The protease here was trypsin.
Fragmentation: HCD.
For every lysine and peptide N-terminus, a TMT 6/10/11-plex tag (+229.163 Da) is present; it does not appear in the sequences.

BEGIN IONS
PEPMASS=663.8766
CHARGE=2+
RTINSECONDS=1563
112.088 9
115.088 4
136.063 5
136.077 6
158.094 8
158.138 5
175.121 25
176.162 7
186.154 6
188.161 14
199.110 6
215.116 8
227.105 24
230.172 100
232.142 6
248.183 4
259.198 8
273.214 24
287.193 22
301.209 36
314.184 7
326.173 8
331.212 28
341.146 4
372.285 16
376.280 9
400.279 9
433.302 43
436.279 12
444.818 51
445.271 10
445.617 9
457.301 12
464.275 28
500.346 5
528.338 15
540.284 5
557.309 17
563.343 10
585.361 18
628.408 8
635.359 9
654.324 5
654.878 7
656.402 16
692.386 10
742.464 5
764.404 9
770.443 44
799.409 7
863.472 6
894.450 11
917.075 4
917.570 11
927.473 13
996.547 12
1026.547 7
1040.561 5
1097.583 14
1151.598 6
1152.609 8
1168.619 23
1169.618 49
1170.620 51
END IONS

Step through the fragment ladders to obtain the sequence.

The precursor at m/z 663.8766, charge 2+, has a neutral mass of 1325.739 Da.

From the C-terminus, the y series, with water plus one proton (19.018) as its origin:
y1 175.121: +156.103 = R
y2 232.142: +57.021 = G
y3 331.212: +99.070 = V
y5 557.309: +226.097 = a gap consistent with E + P
y(n) 799.409: +242.100 = a gap consistent with N + Q
y(n) 927.473: +128.064 = a gap consistent with Q, or A + G
y(n) 1040.561: +113.088 = L/I
The whole peptide (MH+) lies 286.18 above the last y ion, matching G with the terminal +229.16

b ladder from the N-terminus, baseline proton = 1.007:
b1 287.193: +286.186 = G with the terminal +229.16
b2 400.279: +113.086 = L/I
b3 457.301: +57.022 = G
b4 528.338: +71.037 = A
b5 585.361: +57.023 = G
b6 656.402: +71.041 = A
b7 770.443: +114.041 = N
b9 996.547: +226.104 = a gap consistent with E + P
Last b -> MH+ - H2O (whole peptide): 312.19 = a mass that would fit R + R

Putting the steps together: GLGAGAN<gap 226.104>VGR. This is not a full sequence. Mass does not tell L from I, so L stands for either.

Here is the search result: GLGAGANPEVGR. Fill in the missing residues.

PE accounts for the 226.104 gap (calc. 226.095).
Its calculated mass is 1325.725 Da, and the precursor gives 1325.739.

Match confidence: confident
Matched peaks:
230.172 → whole tag
770.443 → b7
331.212 → y3
175.121 → y1
287.193 → b1
585.361 → b5
557.309 → y5
656.402 → b6
372.285 → a2
528.338 → b4
927.473 → y10
996.547 → b9
457.301 → b3
400.279 → b2
112.088 → immonium R-NH3
326.173 → internal-PEV
259.198 → a1
628.408 → a6
215.116 → y2-NH3
158.094 → y1-NH3
799.409 → y8
314.184 → y3-NH3
232.142 → y2
500.346 → a4
540.284 → y5-NH3
654.324 → y6-NH3
1040.561 → y11
341.146 → internal-NPE